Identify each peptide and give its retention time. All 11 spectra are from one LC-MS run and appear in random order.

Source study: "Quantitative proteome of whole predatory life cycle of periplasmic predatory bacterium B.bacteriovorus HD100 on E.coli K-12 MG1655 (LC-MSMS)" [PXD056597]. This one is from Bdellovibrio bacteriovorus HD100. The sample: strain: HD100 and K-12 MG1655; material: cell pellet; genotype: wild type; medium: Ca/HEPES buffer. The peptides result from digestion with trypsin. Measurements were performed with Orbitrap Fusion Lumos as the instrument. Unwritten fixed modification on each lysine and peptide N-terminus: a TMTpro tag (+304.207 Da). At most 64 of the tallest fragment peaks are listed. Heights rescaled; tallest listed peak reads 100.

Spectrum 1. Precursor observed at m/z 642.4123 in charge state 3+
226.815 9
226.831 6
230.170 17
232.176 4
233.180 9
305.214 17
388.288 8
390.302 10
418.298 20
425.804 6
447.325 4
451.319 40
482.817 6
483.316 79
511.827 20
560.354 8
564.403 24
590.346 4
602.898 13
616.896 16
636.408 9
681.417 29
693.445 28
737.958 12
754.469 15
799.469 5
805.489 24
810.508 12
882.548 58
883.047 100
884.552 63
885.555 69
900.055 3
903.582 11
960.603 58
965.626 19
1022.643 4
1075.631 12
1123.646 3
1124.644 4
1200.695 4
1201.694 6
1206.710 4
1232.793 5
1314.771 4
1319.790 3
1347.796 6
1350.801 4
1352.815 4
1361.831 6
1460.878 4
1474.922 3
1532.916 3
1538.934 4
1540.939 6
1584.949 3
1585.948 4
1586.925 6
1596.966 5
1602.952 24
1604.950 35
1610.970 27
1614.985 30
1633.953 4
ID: IKDGPIELK (99%)
Ions assigned:
483.316  b3^2+
960.603  y6
451.319  y1
681.417  b7^2+
693.445  y3
564.403  y2
418.298  b1
511.827  b4^2+
965.626  b3
305.214  cleaved tag
616.896  b6^2+
754.469  y8^2+
1075.631  y7
737.958  b8^2+
903.582  y5
390.302  a1
636.408  prec-H2O^3+
560.354  b5^2+
1361.831  b7
425.804  b2^2+
1232.793  b6
1022.643  b4
1474.922  b8
RT (min): 65.9

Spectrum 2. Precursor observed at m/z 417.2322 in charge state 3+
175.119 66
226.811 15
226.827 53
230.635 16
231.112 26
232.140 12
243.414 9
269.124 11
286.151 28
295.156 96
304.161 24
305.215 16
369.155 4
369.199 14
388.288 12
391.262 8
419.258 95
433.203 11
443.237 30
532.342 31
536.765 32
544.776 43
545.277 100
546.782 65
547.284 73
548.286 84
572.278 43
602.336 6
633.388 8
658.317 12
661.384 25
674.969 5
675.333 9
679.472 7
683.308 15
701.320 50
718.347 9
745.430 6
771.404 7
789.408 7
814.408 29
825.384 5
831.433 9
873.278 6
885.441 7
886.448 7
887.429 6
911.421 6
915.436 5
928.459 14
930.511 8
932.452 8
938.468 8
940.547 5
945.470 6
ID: NLEERER (99%)
Ions assigned:
295.156  y4^2+
419.258  b1
175.119  y1
701.320  y5-NH3
572.278  y4-NH3
532.342  b2
443.237  y3-NH3
814.408  y6-NH3
286.151  y2-H2O
661.384  b3
304.161  y2
230.635  y3^2+
305.215  cleaved tag
831.433  y6
718.347  y5
633.388  a3
391.262  a1
RT (min): 26.6

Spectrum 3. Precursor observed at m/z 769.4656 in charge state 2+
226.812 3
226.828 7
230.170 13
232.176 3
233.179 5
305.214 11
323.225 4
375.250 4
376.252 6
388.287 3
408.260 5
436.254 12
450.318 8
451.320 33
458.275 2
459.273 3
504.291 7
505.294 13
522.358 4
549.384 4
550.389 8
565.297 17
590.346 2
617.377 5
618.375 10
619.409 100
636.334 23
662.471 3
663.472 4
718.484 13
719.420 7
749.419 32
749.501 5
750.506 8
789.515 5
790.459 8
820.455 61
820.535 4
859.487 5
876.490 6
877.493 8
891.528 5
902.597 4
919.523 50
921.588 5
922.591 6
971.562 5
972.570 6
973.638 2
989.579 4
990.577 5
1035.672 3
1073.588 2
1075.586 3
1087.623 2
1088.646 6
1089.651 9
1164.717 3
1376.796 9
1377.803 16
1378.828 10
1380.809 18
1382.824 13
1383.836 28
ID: MEALAVPAK (99%)
Ions assigned:
619.409  y3
820.455  b5
919.523  b6
451.320  y1
749.419  b4
636.334  b3
565.297  b2
718.484  y4
436.254  b1
305.214  cleaved tag
789.515  y5
891.528  a6
408.260  a1
902.597  y6
522.358  y2
973.638  y7
1087.623  b8
RT (min): 67.2

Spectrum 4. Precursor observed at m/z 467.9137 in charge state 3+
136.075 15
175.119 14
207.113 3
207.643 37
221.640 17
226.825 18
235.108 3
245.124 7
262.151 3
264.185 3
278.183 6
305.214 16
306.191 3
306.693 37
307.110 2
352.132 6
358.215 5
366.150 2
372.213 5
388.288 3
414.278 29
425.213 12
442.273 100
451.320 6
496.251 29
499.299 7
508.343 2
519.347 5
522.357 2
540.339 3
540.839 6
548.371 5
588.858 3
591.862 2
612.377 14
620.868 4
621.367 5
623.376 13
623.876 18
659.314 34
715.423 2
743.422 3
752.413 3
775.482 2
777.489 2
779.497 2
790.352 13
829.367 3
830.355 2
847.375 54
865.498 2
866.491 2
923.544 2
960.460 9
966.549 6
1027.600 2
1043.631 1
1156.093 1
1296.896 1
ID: HIGMYAYSR (99%)
Ions assigned:
442.273  b1
847.375  y7
306.693  b3^2+
659.314  y5
496.251  y4
414.278  a1
221.640  b1^2+
305.214  cleaved tag
136.075  immonium Y
175.119  y1
612.377  b3
790.352  y6
425.213  y3
960.460  y8
245.124  y2-NH3
352.132  internal-GMY
278.183  b2^2+
372.213  b4^2+
262.151  y2
207.113  internal-YA-CO
235.108  internal-YA
743.422  b4
829.367  y7-H2O
366.150  internal-MYA
830.355  y7-NH3
715.423  a4
RT (min): 46.5

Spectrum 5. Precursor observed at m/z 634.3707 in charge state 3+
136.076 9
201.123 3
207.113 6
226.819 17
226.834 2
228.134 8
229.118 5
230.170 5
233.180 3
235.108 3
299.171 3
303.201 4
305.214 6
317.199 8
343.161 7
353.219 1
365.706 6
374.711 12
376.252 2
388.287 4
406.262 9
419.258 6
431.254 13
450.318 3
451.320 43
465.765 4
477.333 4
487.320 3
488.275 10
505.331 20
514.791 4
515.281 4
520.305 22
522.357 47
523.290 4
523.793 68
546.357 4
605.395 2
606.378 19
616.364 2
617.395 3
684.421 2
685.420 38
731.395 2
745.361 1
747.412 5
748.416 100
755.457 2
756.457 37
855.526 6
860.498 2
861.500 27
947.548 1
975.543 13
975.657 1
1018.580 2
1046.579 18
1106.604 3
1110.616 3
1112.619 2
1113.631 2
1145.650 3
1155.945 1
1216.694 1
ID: NTLDLNAVAYAK (99%)
Ions assigned:
748.416  b4
522.357  y2
451.320  y1
685.420  y3
756.457  y4
861.500  b5
520.305  b2
505.331  y2-NH3
1046.579  b7
975.543  b6
136.076  immonium Y
228.134  internal-LN
343.161  internal-DLN
207.113  internal-AY-CO
855.526  y5
419.258  b1
305.214  cleaved tag
229.118  internal-LD
299.171  internal-LNA
201.123  internal-LD-CO
235.108  internal-AY
1145.650  b8
605.395  a3
616.364  b3-NH3
731.395  b4-NH3
1018.580  a7
947.548  a6
1216.694  b9
RT (min): 71.6

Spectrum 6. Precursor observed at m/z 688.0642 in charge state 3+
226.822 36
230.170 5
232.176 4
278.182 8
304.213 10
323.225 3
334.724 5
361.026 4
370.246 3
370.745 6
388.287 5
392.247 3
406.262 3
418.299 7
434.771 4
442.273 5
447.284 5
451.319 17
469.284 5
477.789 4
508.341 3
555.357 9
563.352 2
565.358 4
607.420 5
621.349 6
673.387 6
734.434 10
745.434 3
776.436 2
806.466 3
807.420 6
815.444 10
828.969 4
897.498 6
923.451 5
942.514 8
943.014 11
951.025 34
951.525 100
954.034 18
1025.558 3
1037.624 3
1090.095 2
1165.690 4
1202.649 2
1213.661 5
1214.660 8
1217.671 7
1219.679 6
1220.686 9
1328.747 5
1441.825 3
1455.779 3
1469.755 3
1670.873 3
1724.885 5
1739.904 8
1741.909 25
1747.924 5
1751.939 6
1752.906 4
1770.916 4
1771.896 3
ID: TSQLYQTLTDRK (99%)
Ions assigned:
451.319  y1
304.213  y2^2+
734.434  b4
621.349  b3
897.498  b5
1328.747  y8
607.420  y2
828.969  y11^2+
1165.690  y7
806.466  y4-NH3
406.262  b1
1441.825  y9
1025.558  b6
1455.779  b10
1037.624  y6
776.436  y10-H2O^2+
RT (min): 62.5

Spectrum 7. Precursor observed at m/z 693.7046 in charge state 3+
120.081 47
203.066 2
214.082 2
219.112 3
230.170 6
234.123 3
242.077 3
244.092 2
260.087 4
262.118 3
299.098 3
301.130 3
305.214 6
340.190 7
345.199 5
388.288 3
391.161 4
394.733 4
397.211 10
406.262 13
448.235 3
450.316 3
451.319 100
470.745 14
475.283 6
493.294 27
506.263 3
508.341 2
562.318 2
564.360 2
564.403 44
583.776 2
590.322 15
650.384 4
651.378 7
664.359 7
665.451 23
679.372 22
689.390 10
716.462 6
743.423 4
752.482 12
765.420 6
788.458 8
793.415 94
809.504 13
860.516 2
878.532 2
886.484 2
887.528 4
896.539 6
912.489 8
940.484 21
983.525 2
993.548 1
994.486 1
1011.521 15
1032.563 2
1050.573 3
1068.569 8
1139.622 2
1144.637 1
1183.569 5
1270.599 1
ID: TSWNFAGDSGSTIK (99%)
Ions assigned:
451.319  y1
793.415  b4
120.081  immonium F
564.403  y2
493.294  b2
665.451  y3
679.372  b3
940.484  b5
1011.521  b6
809.504  y5
406.262  b1
752.482  y4
912.489  a5
651.378  a3
896.539  y6
765.420  a4
305.214  cleaved tag
475.283  b2-H2O
1183.569  b8
260.087  internal-GDS
391.161  internal-FAGD
242.077  internal-GDS-H2O
234.123  internal-NF-CO
219.112  internal-FA
262.118  internal-NF
1050.573  y8-H2O
301.130  internal-WN
244.092  internal-AGD
203.066  internal-DS
1139.622  y9
983.525  a6
878.532  y6-H2O
994.486  b6-NH3
993.548  y7-H2O
1270.599  b9
Probably co-isolated: GNNVVVLGTQWGDEGKGK [z=4] - y2 508.341, b3 590.322, b4 689.390, b5 788.458, b6 887.528
RT (min): 68.7

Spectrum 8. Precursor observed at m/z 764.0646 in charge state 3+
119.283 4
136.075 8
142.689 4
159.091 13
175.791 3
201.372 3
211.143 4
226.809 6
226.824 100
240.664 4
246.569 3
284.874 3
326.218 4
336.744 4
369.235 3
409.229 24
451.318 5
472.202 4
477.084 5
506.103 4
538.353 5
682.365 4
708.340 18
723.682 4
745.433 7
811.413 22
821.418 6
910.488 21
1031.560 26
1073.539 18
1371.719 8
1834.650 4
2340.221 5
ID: ETFEVYWPLLPSDPHR (99%)
Ions assigned:
1031.560  y9
409.229  y3
811.413  b4
910.488  b5
708.340  y6
1073.539  b6
159.091  immonium W
136.075  immonium Y
821.418  y7
682.365  b3
211.143  internal-PL
RT (min): 87.2

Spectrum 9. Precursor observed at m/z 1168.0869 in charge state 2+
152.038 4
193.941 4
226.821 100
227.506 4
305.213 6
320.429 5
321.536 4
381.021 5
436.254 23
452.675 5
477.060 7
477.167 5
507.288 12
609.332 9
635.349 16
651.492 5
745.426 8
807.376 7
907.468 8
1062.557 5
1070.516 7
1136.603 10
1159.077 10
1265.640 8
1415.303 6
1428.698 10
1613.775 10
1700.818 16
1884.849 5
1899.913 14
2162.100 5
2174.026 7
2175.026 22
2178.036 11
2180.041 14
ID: MAQSGQYESAANALFSLSR (99%)
Ions assigned:
436.254  b1
1700.818  y16
635.349  b3
1899.913  y18
507.288  b2
1428.698  b11
1136.603  y11
1159.077  prec-H2O^2+
1613.775  b13
609.332  y5
907.468  b6
1265.640  y12
1070.516  b7
305.213  cleaved tag
RT (min): 82.9

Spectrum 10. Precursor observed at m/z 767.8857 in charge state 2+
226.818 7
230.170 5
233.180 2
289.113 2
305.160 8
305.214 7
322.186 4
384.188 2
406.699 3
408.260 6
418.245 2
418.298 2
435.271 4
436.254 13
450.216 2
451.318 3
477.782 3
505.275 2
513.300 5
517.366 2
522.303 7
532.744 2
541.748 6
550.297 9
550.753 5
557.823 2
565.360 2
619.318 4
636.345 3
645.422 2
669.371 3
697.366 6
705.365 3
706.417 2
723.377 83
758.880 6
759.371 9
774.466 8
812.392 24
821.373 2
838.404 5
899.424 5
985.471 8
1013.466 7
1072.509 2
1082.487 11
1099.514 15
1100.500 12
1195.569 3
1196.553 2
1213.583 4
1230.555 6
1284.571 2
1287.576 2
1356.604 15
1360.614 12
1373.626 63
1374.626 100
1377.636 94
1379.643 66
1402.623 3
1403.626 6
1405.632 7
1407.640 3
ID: MNFDSNSLFR (99%)
Ions assigned:
723.377  y6
812.392  b4
1099.514  y9
436.254  b1
1100.500  b7
1082.487  b7-H2O
550.297  b2
759.371  prec-NH3^2+
985.471  y8
305.160  y2-NH3
522.303  y4
305.214  cleaved tag
1013.466  b6
408.260  a1
697.366  b3
758.880  prec-H2O^2+
541.748  y9-NH3^2+
899.424  b5
838.404  y7
1213.583  b8
435.271  y3
322.186  y2
619.318  y5-NH3
1195.569  b8-H2O
705.365  y6-H2O
636.345  y5
669.371  a3
821.373  y7-NH3
289.113  internal-SNS
418.245  y3-NH3
1072.509  a7
1196.553  b8-NH3
505.275  y4-NH3
RT (min): 74.7

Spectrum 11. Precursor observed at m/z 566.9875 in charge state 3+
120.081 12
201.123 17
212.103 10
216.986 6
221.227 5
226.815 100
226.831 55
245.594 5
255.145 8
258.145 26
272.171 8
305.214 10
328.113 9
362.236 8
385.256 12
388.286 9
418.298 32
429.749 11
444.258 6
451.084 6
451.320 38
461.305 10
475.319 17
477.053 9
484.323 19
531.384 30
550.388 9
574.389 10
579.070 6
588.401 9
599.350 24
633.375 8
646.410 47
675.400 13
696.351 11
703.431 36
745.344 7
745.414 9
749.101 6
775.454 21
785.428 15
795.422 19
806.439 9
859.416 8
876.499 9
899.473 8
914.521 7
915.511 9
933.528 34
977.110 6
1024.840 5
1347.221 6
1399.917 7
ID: GLLDPNWDVLPR (99%)
Ions assigned:
703.431  b4
599.350  y5
484.323  y4
475.319  b2
785.428  y6
385.256  y3
305.214  cleaved tag
588.401  b3
899.473  y7
362.236  b1
255.145  y2-NH3
272.171  y2
914.521  b6
RT (min): 85.9